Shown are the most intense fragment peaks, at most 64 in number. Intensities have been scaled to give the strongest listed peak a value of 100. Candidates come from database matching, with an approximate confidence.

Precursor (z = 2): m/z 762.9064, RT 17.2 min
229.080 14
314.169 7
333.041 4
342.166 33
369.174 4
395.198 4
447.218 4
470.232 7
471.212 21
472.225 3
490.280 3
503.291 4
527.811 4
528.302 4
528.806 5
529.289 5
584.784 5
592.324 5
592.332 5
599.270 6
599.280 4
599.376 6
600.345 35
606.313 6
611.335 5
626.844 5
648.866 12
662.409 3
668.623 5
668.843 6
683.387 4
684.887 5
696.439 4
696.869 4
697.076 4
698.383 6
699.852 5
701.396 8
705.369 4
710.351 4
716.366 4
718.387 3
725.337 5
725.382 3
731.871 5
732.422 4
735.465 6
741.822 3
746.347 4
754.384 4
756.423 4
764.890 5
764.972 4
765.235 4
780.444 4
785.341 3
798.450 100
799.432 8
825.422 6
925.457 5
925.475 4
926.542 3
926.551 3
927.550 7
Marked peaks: y5 503.291, y6 +P 600.345, y7 +T 701.396, y8 +P 798.450, y9 +K 926.542, y10++ +Q 527.811, y11++ +E 592.324, y12++ +I 648.866, b2 +(+42.01)-GE 229.080, b3 +I 342.166, b4 +E 471.212, b5 +Q 599.270, b8 +KPT 925.457, b12++ 668.843, b13++ +L 725.382, y7-H2O 683.387, y8-H2O 780.444, a3 314.169, p-NH3++ 754.384
Peptide: (+42.01)-GEIEQKPTPASRLG
Confidence: high
Also possible: none
Modifications: acetylation on the N-terminus
Chemical formula: C65H109N19O23
Precursor error: +2.5 ppm
Intensity explained: 58%
Bond coverage: 10 of 13
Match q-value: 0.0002
Taxon: Mus musculus
Observed mass: 1523.798 Da
Order not fixed by the main ion series: G1-E2, A10-R12

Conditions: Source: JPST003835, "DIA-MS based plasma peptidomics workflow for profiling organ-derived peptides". The sample originates from Mus musculus. The sample: material: pancreas; extract: endogenous peptide extract. No protease was added before measurement. These spectra were measured on timsTOF HT.